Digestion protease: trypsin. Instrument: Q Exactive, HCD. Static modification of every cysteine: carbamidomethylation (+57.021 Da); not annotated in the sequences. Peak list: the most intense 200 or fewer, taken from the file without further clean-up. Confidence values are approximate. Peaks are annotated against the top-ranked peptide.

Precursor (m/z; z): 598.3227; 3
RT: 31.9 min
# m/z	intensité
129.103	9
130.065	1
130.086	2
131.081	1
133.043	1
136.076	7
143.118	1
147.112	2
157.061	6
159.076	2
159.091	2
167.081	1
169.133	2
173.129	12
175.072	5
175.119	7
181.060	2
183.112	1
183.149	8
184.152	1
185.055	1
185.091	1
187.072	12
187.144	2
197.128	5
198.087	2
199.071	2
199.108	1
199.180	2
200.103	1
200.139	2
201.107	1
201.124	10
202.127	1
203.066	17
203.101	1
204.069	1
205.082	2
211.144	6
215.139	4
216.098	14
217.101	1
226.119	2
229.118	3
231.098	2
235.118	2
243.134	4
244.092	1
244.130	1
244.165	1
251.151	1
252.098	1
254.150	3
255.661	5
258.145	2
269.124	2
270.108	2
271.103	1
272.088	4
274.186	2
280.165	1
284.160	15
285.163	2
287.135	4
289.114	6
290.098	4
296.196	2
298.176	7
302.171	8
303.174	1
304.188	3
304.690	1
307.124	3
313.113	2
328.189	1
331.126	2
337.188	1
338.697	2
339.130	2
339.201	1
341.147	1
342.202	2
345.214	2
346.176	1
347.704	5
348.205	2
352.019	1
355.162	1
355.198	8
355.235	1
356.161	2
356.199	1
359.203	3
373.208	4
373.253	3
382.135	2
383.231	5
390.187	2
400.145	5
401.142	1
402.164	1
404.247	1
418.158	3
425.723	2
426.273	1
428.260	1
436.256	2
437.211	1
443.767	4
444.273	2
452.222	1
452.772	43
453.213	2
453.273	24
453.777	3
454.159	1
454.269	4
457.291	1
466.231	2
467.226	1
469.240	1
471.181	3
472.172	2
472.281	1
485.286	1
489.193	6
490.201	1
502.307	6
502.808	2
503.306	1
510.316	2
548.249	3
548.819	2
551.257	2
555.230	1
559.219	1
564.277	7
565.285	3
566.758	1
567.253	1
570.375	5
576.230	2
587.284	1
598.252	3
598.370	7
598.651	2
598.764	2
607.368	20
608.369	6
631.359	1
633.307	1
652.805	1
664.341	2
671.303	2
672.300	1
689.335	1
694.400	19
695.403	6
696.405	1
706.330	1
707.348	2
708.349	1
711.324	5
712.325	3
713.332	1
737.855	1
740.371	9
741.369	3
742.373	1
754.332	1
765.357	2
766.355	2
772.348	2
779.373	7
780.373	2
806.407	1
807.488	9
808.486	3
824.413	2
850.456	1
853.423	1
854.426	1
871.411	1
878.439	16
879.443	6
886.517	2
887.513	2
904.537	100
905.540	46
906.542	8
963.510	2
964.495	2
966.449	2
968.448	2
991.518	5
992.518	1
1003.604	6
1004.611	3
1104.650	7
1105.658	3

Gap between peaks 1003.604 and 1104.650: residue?
The step is 101.046; threonine (T) has residue mass 101.048 and matches it.

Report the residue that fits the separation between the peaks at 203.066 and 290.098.
With a residue mass of 87.032, serine (S) matches the gap of 87.032.

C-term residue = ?
Arginine, R.

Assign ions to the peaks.
* 904.537 = y8
* 905.540 = y8 isotope
* 452.772 = y8(2+)
* 453.273 = y8(2+) isotope
* 607.368 = y5
* 694.400 = y6
* 203.066 = b2
* 284.160 = SLT-H2O internal
* 216.098 = SQ internal
* 173.129 = SL-CO internal
* 201.124 = SL internal
* 807.488 = y7
* 183.149 = PL-CO internal
* 302.171 = SLT internal
* 906.542 = y8 2nd isotope
* 175.119 = y1
* 1104.650 = y10
* 298.176 = TVP internal
* 695.403 = y6 isotope
* 1003.604 = y9
* 502.307 = y9(2+)
* 489.193 = b5
* 211.144 = PL internal
* 608.369 = y5 isotope
* 175.072 = a2
* 400.145 = b4-H2O
* 347.704 = y6(2+)
* 197.128 = VP internal
* 255.661 = y4(2+)
* 290.098 = b3
* 215.139 = LT internal
* 443.767 = y8-H2O(2+)
* 373.208 = ASLT internal
* 272.088 = b3-H2O
* 287.135 = SQA internal
* 453.777 = y8(2+) 2nd isotope
* 1105.658 = y10 isotope
* 471.181 = b5-H2O
* 304.188 = y5(2+)
* 418.158 = b4
* 1004.611 = y9 isotope
* 808.486 = y7 isotope
* 373.253 = y3
* 444.273 = y8-H2O(2+) isotope
* 671.303 = b7-H2O
* 887.513 = y8-NH3
* 285.163 = SLT-H2O internal isotope
* 159.076 = AS internal
* 235.118 = PH internal
* 313.113 = DSQ-H2O internal
* 348.205 = y6(2+) isotope
* 510.316 = y4
* 269.124 = SQA-H2O internal
* 772.348 = b8-H2O
* 338.697 = y6-H2O(2+)
* 187.144 = LT-CO internal
* 198.087 = SQ-H2O internal
* 274.186 = y2
* 576.230 = b6
* 886.517 = y8-H2O
* 502.808 = y9(2+) isotope
* 331.126 = DSQ internal
* 472.172 = b5-NH3
* 169.133 = VP-CO internal
* 200.103 = QA internal
* 185.055 = b2-H2O
* 183.112 = SL-H2O internal
* 631.359 = PLSPHV internal
* 280.165 = TVP-H2O internal
* 131.081 = AS-CO internal
* 404.247 = y7(2+)
* 185.091 = SP internal
* 503.306 = y9(2+) 2nd isotope
* 204.069 = b2 isotope
* 304.690 = y5(2+) isotope
* 339.201 = y6-H2O(2+) isotope
* 217.101 = SQ internal isotope
* 167.081 = SP-H2O internal
* 490.201 = b5 isotope
* 402.164 = DSQA internal
* 184.152 = PL-CO internal isotope
* 202.127 = SL internal isotope
* 696.405 = y6 2nd isotope
* 672.300 = b7-H2O isotope
* 303.174 = SLT internal isotope
* 871.411 = b9-H2O

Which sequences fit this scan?
SDSQASLTVPLSPHVVR [very strong, 99%]